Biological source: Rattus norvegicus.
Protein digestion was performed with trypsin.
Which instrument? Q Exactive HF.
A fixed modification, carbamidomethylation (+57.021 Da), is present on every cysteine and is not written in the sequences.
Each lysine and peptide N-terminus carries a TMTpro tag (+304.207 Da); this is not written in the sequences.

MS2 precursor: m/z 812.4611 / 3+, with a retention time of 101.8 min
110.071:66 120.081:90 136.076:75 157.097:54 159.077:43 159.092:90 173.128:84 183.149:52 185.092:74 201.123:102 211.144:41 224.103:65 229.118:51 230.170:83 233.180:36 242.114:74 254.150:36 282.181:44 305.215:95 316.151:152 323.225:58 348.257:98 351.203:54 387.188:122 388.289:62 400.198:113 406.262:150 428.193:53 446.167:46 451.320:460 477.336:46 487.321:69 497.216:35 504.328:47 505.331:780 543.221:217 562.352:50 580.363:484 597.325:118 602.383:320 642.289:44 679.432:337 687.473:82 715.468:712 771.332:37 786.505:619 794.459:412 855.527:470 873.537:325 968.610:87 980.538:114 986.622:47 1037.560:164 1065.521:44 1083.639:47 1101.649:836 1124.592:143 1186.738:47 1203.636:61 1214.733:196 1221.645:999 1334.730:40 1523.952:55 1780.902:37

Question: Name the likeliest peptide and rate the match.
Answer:
1. TVPIASIDIPSGWDVEK (prob. 0.99)

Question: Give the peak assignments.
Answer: 157.097 is int PS-CO, 159.077 is int AS, 159.092 is imm W, 173.128 is int SI-CO, 183.149 is int PI-CO, 185.092 is int PS, 201.123 is int SI, 211.144 is int PI, 224.103 is int PSG-H2O, 229.118 is int ID, 242.114 is int PSG, 282.181 is int PIA, 305.215 is tag ion, 316.151 is int SID, 387.188 is int ASID, 406.262 is b_1, 428.193 is int PSGW, 446.167 is int SGWD, 451.320 is y_1, 477.336 is a_2, 487.321 is b_2-H2O, 505.331 is b_2, 543.221 is int PSGWD, 562.352 is y_2-H2O, 580.363 is y_2, 597.325 is int PIASID, 602.383 is b_3, 642.289 is int PSGWDV, 679.432 is y_3, 687.473 is a_4, 715.468 is b_4, 786.505 is b_5, 794.459 is y_4, 855.527 is b_6-H2O, 873.537 is b_6, 968.610 is b_7-H2O, 980.538 is y_5, 986.622 is b_7, 1037.560 is y_6, 1083.639 is b_8-H2O, 1101.649 is b_8, 1124.592 is y_7, 1186.738 is a_9, 1203.636 is y_8-H2O, 1214.733 is b_9, 1221.645 is y_8, 1334.730 is y_9